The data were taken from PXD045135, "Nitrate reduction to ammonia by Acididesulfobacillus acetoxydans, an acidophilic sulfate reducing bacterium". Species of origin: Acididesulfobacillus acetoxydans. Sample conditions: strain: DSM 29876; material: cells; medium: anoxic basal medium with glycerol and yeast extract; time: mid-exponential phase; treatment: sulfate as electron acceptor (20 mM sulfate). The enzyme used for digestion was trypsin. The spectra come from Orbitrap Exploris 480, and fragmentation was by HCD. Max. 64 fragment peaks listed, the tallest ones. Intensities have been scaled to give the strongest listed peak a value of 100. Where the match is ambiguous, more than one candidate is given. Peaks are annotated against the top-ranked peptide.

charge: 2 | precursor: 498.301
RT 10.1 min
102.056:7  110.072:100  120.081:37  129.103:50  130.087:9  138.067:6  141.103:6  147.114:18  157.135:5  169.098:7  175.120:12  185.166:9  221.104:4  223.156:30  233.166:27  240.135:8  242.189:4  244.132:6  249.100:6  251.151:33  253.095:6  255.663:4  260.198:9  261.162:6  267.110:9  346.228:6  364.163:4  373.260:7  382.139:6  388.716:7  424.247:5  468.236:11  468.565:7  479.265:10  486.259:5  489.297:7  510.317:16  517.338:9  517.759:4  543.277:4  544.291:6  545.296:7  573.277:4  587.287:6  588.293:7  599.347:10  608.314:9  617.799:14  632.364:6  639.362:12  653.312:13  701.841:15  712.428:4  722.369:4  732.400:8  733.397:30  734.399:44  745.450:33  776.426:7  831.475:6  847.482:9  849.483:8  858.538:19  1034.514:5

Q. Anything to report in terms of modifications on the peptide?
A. No, nothing to report.

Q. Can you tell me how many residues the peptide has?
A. The peptide is 8 residues long.

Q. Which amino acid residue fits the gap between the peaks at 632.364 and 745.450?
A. The observed gap, 113.086, agrees with the residue mass of leucine or isoleucine (L/I), 113.084.

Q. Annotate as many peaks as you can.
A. 110.072 -> immonium H; 129.103 -> y1-H2O+; 745.450 -> y6+; 251.151 -> b2+; 223.156 -> a2+; 858.538 -> y7+; 147.114 -> y1+; 479.265 -> b4+; 130.087 -> y1-NH3+; 517.338 -> y4+; 260.198 -> y2+; 608.314 -> b5+; 849.483 -> b7+; 240.135 -> b4++; 489.297 -> precursor-H2O++; 102.056 -> immonium E; 831.475 -> b7-H2O+; 632.364 -> y5+; 346.228 -> b3-H2O+; 486.259 -> internal LDEK; 242.189 -> y2-H2O+

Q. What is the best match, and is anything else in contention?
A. HLLDEKLK
Assignment confidence: high
Likely interfering peptide: VLKDHEPEHPAAEEEHEHVVR (5+), giving 175.120 -> y1+; 373.260 -> y3+; 510.317 -> y4+; 639.362 -> y5+; 776.426 -> y6+; 1034.514 -> y8+